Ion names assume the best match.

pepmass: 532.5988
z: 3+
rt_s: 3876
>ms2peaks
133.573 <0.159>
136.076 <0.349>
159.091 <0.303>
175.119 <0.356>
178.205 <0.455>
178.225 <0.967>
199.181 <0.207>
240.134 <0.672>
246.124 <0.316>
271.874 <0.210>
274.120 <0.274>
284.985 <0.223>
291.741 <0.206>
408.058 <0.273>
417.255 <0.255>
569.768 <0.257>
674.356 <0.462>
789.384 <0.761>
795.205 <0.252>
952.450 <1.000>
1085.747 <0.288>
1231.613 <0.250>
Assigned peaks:
* 175.12 = y1
* 417.26 = y2
* 674.36 = y4
* 789.38 = y5
* 952.45 = y6
* 569.77 = y7(2+)
* 240.13 = b3-H2O
* 246.12 = internal SW-CO
* 274.12 = internal SW
* 136.08 = imm Y
* 159.09 = imm W
Sequence: GSLLSWYDQEK[+114.0429]R
Assignment confidence: 99%
Not ruled out: none
Modified residues: a diglycine remnant of ubiquitin on K11
Calculated mass: 1594.7740 Da
Explained intensity: 59%
Cleavages seen: 6 of 11
Protein: Adenine DNA glycosylase (MUTYH, Q9UIF7)
Location: 95-106
Observed mass: 1594.775 Da
Stretches of unproven order: G1-S5, Q9-E10

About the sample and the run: Organism: Homo sapiens. Experimental condition: strain: HEK293T; material: cells; genotype: mysterin RING finger and RZ finger mutant (H4014N/H4509A) overexpression; extract: K-ε-GG ubiquitin remnant peptide enrichment. enzyme=trypsin. MS2 spectra: HCD, acquired on Orbitrap Fusion Lumos.